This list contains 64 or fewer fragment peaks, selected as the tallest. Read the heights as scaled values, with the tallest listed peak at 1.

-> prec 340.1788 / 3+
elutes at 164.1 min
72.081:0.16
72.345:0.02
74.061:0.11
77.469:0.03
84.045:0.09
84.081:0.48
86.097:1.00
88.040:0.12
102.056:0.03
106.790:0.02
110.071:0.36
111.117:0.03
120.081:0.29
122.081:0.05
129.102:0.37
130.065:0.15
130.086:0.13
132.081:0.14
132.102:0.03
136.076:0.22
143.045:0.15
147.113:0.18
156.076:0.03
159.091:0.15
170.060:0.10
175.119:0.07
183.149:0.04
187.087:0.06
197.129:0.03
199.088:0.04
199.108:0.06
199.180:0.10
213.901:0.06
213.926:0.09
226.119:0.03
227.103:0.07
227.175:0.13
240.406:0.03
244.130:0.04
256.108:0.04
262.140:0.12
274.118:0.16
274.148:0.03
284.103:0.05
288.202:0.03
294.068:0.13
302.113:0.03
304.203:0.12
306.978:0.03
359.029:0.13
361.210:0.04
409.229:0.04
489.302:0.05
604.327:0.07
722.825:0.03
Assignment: DWLDKVDK, 98%
PTMs: none; Molecular formula: C46H71N11O15; Calculated mass: 1017.5131 Da; Share of listed intensity explained: 51%; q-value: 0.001; Residues whose order the peaks leave open: D1-W2
Labelled peaks:
72.081:0.16 imm V
72.345:0.02 unassigned
74.061:0.11 y1²⁺
77.469:0.03 unassigned
84.045:0.09 unassigned
84.081:0.48 imm K-NH3
86.097:1.00 imm L/I
88.040:0.12 a1
102.056:0.03 unassigned
106.790:0.02 unassigned
110.071:0.36 unassigned
111.117:0.03 unassigned
120.081:0.29 unassigned
122.081:0.05 unassigned
129.102:0.37 y1-H2O
130.065:0.15 unassigned
130.086:0.13 y1-NH3
132.081:0.14 unassigned
132.102:0.03 unassigned
136.076:0.22 unassigned
143.045:0.15 unassigned
147.113:0.18 y1
156.076:0.03 unassigned
159.091:0.15 imm W
170.060:0.10 unassigned
175.119:0.07 unassigned
183.149:0.04 unassigned
187.087:0.06 unassigned
197.129:0.03 unassigned
199.088:0.04 unassigned
199.108:0.06 unassigned
199.180:0.10 unassigned
213.901:0.06 unassigned
213.926:0.09 unassigned
226.119:0.03 unassigned
227.103:0.07 unassigned
227.175:0.13 unassigned
240.406:0.03 unassigned
244.130:0.04 y2-H2O
256.108:0.04 unassigned
262.140:0.12 y2
274.118:0.16 a2
274.148:0.03 unassigned
284.103:0.05 b2-H2O
288.202:0.03 unassigned
294.068:0.13 unassigned
302.113:0.03 b2
304.203:0.12 unassigned
306.978:0.03 unassigned
359.029:0.13 unassigned
361.210:0.04 y3
409.229:0.04 unassigned
489.302:0.05 y4
604.327:0.07 y5
722.825:0.03 unassigned

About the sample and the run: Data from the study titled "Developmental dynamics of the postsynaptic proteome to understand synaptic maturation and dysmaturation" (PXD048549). Species in the dataset: Callithrix jacchus and Mus musculus. Recorded for this sample: health: normal; time: adult; extract: postsynaptic density fraction. Proteolysis was carried out with trypsin. The fragmentation method was HCD, and the measurements were made on Q Exactive HF-X.